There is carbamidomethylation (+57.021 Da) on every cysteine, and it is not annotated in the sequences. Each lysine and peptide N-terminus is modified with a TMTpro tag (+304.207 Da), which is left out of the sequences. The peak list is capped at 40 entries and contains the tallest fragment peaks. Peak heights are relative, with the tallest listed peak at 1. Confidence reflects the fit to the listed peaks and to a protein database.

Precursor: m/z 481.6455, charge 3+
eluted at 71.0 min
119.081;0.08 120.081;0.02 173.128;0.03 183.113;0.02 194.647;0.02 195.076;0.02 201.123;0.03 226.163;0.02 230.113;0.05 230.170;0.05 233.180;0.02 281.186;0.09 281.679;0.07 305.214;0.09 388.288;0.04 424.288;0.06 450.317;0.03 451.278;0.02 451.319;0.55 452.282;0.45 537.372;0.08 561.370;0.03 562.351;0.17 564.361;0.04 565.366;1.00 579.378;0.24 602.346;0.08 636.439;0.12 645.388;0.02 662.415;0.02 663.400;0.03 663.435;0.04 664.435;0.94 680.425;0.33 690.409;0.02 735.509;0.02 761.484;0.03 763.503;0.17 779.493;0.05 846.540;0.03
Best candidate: FLVVTQK, probability 0.99
Chemical formula: C56[13C]14H117N11[15N]4O16 | Calculated monoisotopic mass: 1441.9154 Da | Precursor error: -0.5 ppm | Matched intensity: 89% | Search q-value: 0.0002 | Source protein: E3 ubiquitin-protein ligase HUWE1 (Huwe1, P51593) | Protein positions: 1317-1323 | Precursor neutral mass: 1441.915 Da | Residues whose order the peaks leave open: none
Labelled peaks: immonium F (120.081), internal VT-CO (173.128), internal VT-H2O (183.113), internal VT (201.123), y1++ (226.163), internal TQ (230.113), y2-NH3++ (281.679), cleaved tag (305.214), a1 (424.288), y1 (451.319), b1 (452.282), a2 (537.372), y2-H2O (561.370), y2-NH3 (562.351), b2 (565.366), y2 (579.378), a3 (636.439), y3-H2O (662.415), y3-NH3 (663.400), b3 (664.435), y3 (680.425), a4 (735.509), y4-H2O (761.484), b4 (763.503), y4 (779.493), b5-H2O (846.540)

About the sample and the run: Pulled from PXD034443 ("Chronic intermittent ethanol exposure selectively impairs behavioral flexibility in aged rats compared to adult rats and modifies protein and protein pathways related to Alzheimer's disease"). The sample material stems from Rattus norvegicus. Experimental condition: material: hippocampus; time: young adult (8 weeks old at start); tmt mix: ethanol gavage and water gavage rats; fraction: 24. Digestion of the proteins employed trypsin. Recorded on Q Exactive HF.